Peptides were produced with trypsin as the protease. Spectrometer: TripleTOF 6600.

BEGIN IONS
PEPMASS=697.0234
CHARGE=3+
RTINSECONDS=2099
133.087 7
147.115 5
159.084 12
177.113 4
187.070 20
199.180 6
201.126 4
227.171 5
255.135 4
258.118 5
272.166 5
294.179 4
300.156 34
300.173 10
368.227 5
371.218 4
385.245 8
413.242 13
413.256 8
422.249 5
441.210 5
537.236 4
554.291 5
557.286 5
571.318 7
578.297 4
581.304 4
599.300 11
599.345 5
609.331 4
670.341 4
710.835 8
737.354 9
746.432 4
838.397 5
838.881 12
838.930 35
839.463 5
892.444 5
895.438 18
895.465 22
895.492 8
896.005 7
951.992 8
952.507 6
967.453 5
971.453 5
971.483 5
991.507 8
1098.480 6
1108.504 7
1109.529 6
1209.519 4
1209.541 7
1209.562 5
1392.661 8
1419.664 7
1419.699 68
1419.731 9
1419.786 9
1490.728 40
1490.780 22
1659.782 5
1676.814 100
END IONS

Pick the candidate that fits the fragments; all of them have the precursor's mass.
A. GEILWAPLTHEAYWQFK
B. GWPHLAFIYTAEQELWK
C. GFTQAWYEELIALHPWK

Option A: GEILWAPLTHEAYWQFK. Matched b and y ions per candidate: 17 for A, 1 for B and 3 for C.

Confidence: confident, 99%
Peak identities: 147.115: y(1); 294.179: y(2); 422.249: y(3); 971.453: y(7); 1108.504: y(8); 1209.562: y(9); 1419.699: y(11); 1490.728: y(12); 1676.814: y(13); 838.930: y(13)^2; 895.465: y(14)^2; 951.992: y(15)^2; 187.070: b(2); 300.156: b(3); 413.242: b(4); 599.300: b(5); 670.341: b(6); 737.354: y(12)-NH3^2; 1659.782: y(13)-NH3; 581.304: b(5)-H2O; 272.166: a(3); 385.245: a(4); 571.318: a(5); 199.180: internal IL-CO; 227.171: internal IL; 258.118: internal WA; 300.173: internal LW; 413.256: internal ILW; 578.297: internal PLTHE; 952.507: y(15)^2 iso1